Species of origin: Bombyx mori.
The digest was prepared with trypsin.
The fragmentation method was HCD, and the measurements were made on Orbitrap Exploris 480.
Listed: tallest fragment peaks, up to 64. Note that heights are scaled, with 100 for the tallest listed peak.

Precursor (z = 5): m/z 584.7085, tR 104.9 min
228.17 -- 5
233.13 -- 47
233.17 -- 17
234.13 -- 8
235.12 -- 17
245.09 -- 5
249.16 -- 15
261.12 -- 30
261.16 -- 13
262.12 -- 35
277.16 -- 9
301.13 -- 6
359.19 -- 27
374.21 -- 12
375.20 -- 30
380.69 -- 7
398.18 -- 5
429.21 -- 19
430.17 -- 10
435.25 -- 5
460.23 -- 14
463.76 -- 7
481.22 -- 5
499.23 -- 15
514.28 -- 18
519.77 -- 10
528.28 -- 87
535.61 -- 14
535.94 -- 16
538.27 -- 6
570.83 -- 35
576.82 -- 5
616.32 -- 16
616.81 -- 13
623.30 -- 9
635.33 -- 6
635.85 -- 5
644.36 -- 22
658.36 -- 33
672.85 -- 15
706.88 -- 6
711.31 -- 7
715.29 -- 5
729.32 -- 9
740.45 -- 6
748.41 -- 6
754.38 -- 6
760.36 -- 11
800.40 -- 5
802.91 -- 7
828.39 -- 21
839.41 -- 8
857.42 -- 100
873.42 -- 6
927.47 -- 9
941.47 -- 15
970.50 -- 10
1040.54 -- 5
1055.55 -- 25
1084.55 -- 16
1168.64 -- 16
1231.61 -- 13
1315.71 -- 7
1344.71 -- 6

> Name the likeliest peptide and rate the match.
KVLVYHEGELFPYLFNIPHYTPDK
Confidence: near certain

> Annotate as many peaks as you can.
228.17 -> b2; 233.13 -> int PY-CO; 233.17 -> int LF-CO; 234.13 -> int PY-CO 13C; 235.12 -> int PH; 249.16 -> int YL-CO; 261.12 -> int PY; 261.16 -> int LF; 262.12 -> int FN; 277.16 -> int YL; 301.13 -> int YH; 359.19 -> y3; 374.21 -> int PYL; 375.20 -> int LFN; 380.69 -> y6++; 398.18 -> int PHY; 429.21 -> y7++; 435.25 -> b7++; 463.76 -> b8++; 499.23 -> int PHYT; 519.77 -> b9-NH3++; 528.28 -> b9++; 535.61 -> y13+++; 535.94 -> y13+++ 13C; 623.30 -> y5; 658.36 -> b11++; 672.85 -> y11++; 706.88 -> b12++; 711.31 -> int PHYTPD; 740.45 -> b6; 748.41 -> int PYLFNI; 754.38 -> y12++; 760.36 -> y6; 802.91 -> y13++; 839.41 -> y7-H2O; 857.42 -> y7; 970.50 -> y8; 1055.55 -> b9; 1084.55 -> y9; 1168.64 -> b10; 1231.61 -> y10; 1315.71 -> b11; 1344.71 -> y11

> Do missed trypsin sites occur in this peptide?
Count: 1. Location: after K1.

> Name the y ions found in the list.
y3, y5, y6, y7, y8, y9, y10, y11, y12 and y13.